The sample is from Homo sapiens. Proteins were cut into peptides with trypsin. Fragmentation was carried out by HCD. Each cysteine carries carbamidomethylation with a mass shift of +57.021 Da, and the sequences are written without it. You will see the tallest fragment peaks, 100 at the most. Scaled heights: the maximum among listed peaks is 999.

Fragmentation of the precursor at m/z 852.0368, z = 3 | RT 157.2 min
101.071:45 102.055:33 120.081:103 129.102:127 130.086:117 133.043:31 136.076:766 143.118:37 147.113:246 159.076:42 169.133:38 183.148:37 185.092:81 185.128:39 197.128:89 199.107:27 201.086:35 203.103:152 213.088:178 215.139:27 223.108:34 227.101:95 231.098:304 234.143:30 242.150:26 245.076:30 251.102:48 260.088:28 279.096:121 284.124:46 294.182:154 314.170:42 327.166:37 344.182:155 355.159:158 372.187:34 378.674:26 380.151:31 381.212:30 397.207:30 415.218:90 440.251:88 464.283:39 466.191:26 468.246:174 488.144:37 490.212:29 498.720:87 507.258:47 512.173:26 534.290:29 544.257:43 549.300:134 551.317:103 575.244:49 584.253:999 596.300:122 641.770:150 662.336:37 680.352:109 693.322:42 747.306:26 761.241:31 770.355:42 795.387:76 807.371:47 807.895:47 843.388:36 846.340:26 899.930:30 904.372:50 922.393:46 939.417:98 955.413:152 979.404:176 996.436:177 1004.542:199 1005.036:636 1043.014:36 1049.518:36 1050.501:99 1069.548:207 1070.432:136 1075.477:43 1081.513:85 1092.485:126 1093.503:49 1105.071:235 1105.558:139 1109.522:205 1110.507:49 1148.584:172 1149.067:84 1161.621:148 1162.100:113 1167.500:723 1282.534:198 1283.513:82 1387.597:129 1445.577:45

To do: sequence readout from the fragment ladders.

Precursor at m/z 852.0368 and 3+, hence neutral mass 2553.089 Da.

y ions: C-terminus first, starting mass water plus a proton (19.018):
y1 147.113: +128.095 = K
y2 294.182: +147.069 = F
y4 464.283: +170.101 = a gap that may be A + V, or G + L/I (this step gives no order)
y5 551.317: +87.034 = S
y6 680.352: +129.035 = E
y7 795.387: +115.035 = D
y8 955.413: +160.026 = C(+57.02)
y9 1070.432: +115.019 = D
y10 1167.500: +97.068 = P
y11 1282.534: +115.034 = D
From the final y ion to the full peptide (MH+): 1271.56 = a gap, not read here

The b-ion series, read from the N-terminus, with a start of 1.007 (one proton):
b2 227.101: +226.094 = a gap that may be E + P (this step gives no order)
b3 284.124: +57.023 = G
b4 355.159: +71.035 = A
b5 468.246: +113.087 = L/I
b6 596.300: +128.054 = Q
b 939.417: +343.117 = a gap, not read here
b 996.436: +57.019 = G
b 1109.522: +113.086 = L/I
b 1387.597: +278.075 = a gap that may be D + Y, or M + M(+15.99) (this step gives no order)

b 1109.522 plus y 1282.534 differs from the neutral mass plus two protons by 163.05 = Y

These steps get as far as <226.094>GALQ<343.117>GLYDPDCDES<170.101>FK, leaving the gaps open. Leu and Ile weigh the same, so both are written L.

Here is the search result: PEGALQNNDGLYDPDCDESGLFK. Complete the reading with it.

The gap of 226.094 is PE, calculated 226.095.
The gap of 343.117 is NND, calculated 343.113.
The gap of 170.101 is GL, calculated 170.106.
Calculated mass 2553.097 Da; observed 2553.089 Da.

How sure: 90%
Ions assigned: imm Q at 101.071, imm E at 102.055, imm F at 120.081, y1-H2O at 129.102, y1-NH3 at 130.086, imm C(cam) at 133.043, imm Y at 136.076, y1 at 147.113, int. DP-CO at 185.092, int. AL at 185.128, a2 at 199.107, int. DP at 213.088, b2 at 227.101, int. LQ at 242.150, int. DE at 245.076, int. YD-CO at 251.102, int. YD at 279.096, b3 at 284.124, y2 at 294.182, a4 at 327.166, b4 at 355.159, a5 at 440.251, y4 at 464.283, b5 at 468.246, int. DPDC at 488.144, y5-NH3 at 534.290, y5 at 551.317, y10-H2O 2+ at 575.244, y10 2+ at 584.253, b6 at 596.300, y11 2+ at 641.770, y6 at 680.352, b7-NH3 at 693.322, y7 at 795.387, b8-NH3 at 807.371, b9-NH3 at 922.393, b9 at 939.417, y8 at 955.413, b10-NH3 at 979.404, b10 at 996.436, y9 at 1070.432, b11-NH3 at 1092.485, b11 at 1109.522, y10 at 1167.500, y11 at 1282.534, b13 at 1387.597, y12 at 1445.577